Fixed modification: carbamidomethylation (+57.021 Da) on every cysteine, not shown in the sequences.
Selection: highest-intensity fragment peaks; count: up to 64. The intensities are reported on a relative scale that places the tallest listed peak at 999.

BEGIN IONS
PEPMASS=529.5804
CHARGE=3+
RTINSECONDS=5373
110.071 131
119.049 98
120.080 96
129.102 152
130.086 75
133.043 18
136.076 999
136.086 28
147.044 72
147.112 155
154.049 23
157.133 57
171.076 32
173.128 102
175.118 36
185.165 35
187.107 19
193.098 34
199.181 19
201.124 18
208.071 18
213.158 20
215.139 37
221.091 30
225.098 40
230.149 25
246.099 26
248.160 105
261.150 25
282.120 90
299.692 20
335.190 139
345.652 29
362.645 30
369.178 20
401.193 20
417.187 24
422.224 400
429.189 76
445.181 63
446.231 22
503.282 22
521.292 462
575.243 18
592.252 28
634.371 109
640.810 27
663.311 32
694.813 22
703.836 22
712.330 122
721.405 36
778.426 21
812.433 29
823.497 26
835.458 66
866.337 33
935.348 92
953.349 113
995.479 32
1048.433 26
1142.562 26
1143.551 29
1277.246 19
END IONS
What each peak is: 147.11 (y1 +K), 248.16 (y2 +T), 335.19 (y3 +S), 422.22 (y4 +S), 521.29 (y5 +V), 261.15 (y5^2+), 634.37 (y6 +I), 721.41 (y7 +S), 778.43 (y8 +G), 835.46 (y9 +G), 995.48 (y10 +C), 1142.56 (y11 +F), 712.33 (y14^2+ +GSH), 221.09 (b2 +YG), 445.18 (b4 +SH), 592.25 (b5 +F), 866.34 (b8 +CGG), 953.35 (b9 +S), 129.10 (y1-H2O), 130.09 (y1-NH3), 230.15 (y2-H2O), 503.28 (y5-H2O), 935.35 (b9-H2O), 1048.43 (b10-H2O), 193.10 (a2), 417.19 (a4), 173.13 (int(SI-CO)), 185.17 (int(IV-CO)), 187.11 (int(VS)), 201.12 (int(SI)), 213.16 (int(IV)), 225.10 (int(SH)), 282.12 (int(GSH)), 429.19 (int(GSHF)), 110.07 (imm(H)), 120.08 (imm(F)), 133.04 (imm(C(cam))), 136.08 (imm(Y))
Top candidate: YGSHFCGGSIVSSTK
Confidence: 0.99
Modifications: only the fixed ones
Formula: C68H103N19O23S
Backbone bonds with an ion: 13 of 14
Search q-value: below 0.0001
Neutral mass: 1585.719 Da

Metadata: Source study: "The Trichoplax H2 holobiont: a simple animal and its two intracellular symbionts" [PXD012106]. Organism(s): Trichoplax sp. H2. Sample conditions: material: whole animals. Digestion of the proteins employed trypsin. Fragmentation was carried out by HCD, with Q Exactive as the instrument.